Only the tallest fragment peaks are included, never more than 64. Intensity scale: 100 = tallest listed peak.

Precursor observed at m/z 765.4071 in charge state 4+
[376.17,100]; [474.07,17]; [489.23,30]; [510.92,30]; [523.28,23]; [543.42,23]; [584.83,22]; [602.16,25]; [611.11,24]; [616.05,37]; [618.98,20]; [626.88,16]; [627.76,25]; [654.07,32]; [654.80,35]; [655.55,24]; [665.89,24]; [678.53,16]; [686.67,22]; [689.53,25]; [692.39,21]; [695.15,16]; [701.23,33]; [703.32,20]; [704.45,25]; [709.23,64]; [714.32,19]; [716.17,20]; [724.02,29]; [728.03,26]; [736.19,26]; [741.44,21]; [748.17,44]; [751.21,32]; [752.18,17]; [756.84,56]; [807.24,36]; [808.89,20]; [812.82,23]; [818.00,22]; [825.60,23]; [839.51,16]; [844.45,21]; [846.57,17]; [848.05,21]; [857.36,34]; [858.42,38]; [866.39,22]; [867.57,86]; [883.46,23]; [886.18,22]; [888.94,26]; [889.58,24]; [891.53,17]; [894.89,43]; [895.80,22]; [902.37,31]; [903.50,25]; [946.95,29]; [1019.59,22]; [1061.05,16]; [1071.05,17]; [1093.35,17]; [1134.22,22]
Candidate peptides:
1. [+229.1629]-MIPASQYFSAGETSVVELTAEELK[+229.1629] | 0.90
Modified residues: a TMT 6/10/11-plex tag on the N-terminus and a TMT 6/10/11-plex tag on K24; Monoisotopic mass: 3057.5986 Da; Bond coverage: 7 of 23; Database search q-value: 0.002; Source protein: Mitochondrial 10-formyltetrahydrofolate dehydrogenase (Aldh1l2, Q8K009); Protein positions: 320-343; Protein's organism: Mus musculus
Peak labels: 376.17: y1; 867.57: y14++; 756.84: b12++; 807.24: b13++; 857.36: b6; 489.23: y2; 724.02: y11++; 474.07: b2

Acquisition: The sample material stems from Mus musculus. Peptides were produced with trypsin as the protease. Fragmentation method: CID. Fragment m/z values are accurate only to about 0.5.